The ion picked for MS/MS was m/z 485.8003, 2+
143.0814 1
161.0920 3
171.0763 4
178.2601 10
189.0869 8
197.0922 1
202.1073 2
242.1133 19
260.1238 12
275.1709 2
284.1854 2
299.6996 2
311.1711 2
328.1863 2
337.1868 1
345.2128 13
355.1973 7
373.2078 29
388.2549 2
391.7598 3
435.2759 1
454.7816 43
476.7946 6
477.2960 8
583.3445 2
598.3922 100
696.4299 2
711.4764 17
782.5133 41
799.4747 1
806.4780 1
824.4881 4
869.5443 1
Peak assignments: 275.1709 y2 +QK; 388.2549 y3 +I; 598.3922 y5 +PI; 299.6996 y5++; 711.4764 y6 +L; 782.5133 y7 +A; 391.7598 y7++; 869.5443 y8 +S; 435.2759 y8++; 189.0869 b2 +TS; 260.1238 b3 +A; 373.2078 b4 +L; 583.3445 b6 +PI; 696.4299 b7 +I; 824.4881 b8 +Q; 171.0763 b2-H2O; 242.1133 b3-H2O; 355.1973 b4-H2O; 806.4780 b8-H2O; 161.0920 a2; 345.2128 a4; 476.7946 p-H2O++
Candidate peptides:
* TSALPIIQK (confidence 0.99)
Chemical formula: C44H79N11O13 | Theoretical neutral mass: 969.5859 Da | Precursor mass error: +0.2 ppm | Share of listed intensity explained: 79% | From protein: Perilipin-2 (PLIN2, Q99541) | Protein positions: 63-71 | Species: Homo sapiens | Measured neutral mass: 969.586 Da

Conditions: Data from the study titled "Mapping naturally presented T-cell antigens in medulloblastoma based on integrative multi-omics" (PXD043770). The sample was sourced from Homo sapiens. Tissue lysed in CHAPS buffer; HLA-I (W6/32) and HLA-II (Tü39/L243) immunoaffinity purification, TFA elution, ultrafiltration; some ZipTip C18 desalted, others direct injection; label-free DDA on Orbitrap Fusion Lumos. Conditions of this sample: material: brain tumor tissue; clinical group: medulloblastoma; extract: HLA class I immunoprecipitation (W6/32). Protease treatment was omitted before the peptides were measured. MS2 spectra: CID, acquired on Orbitrap Fusion Lumos.